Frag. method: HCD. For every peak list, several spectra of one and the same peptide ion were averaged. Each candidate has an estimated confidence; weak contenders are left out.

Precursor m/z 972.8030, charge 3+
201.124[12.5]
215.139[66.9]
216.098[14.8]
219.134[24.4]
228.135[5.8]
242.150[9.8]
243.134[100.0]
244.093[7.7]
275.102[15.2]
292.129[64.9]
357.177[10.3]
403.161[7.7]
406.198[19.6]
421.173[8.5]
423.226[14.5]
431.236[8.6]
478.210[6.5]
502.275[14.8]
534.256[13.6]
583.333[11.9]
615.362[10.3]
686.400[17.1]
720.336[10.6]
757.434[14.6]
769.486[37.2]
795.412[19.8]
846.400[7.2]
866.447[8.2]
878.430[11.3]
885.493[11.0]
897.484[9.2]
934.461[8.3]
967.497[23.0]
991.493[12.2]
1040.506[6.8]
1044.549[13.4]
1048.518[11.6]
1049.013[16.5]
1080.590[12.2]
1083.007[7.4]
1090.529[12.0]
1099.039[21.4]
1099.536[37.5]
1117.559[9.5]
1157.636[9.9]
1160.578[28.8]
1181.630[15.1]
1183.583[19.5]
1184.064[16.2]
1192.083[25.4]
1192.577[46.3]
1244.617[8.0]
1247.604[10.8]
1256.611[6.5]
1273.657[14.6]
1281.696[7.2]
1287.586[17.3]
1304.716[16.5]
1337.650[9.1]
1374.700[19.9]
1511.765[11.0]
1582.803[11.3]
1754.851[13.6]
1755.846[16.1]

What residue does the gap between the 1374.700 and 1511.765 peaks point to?
They sit 137.065 apart, and that matches histidine (H) (residue mass 137.059).

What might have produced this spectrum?
LEYQWTNNIGDAHTIGTRPDNGMLSL, probability 99%

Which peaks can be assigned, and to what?
y2-H2O 201.124
a2 215.139
internal TN 216.098
y2 219.134
internal NI 228.135
b2 243.134
internal GDA 244.093
internal YQ 292.129
internal IGDA 357.177
internal EYQ-H2O 403.161
b3 406.198
internal EYQ 421.173
internal YQW 478.210
y5-H2O 502.275
b4 534.256
b5 720.336
y8 846.400
y19 2+ 991.493
y20 2+ 1048.518
y20 2+ M+1 1049.013
y21-NH3 2+ 1090.529
y21 2+ 1099.039
y21 2+ M+1 1099.536
y11 1160.578
y22 2+ 1192.083
y22 2+ M+1 1192.577
y23-NH3 2+ 1247.604
y12 1273.657
y24 2+ 1337.650
y13 1374.700
y14 1511.765
y15 1582.803
y17 1754.851
y17 M+1 1755.846

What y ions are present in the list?
y2, y8, y11, y12, y13, y14, y15, y17, y19, y20, y21, y22 and y24.

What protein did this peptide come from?
Outer membrane protein A (ompA, P0A910), residues 160 to 185.

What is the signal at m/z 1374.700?
Ion y13 is the peak at m/z 1374.700: the last 13 residues (TIGTRPDNGMLSL), charge 1+.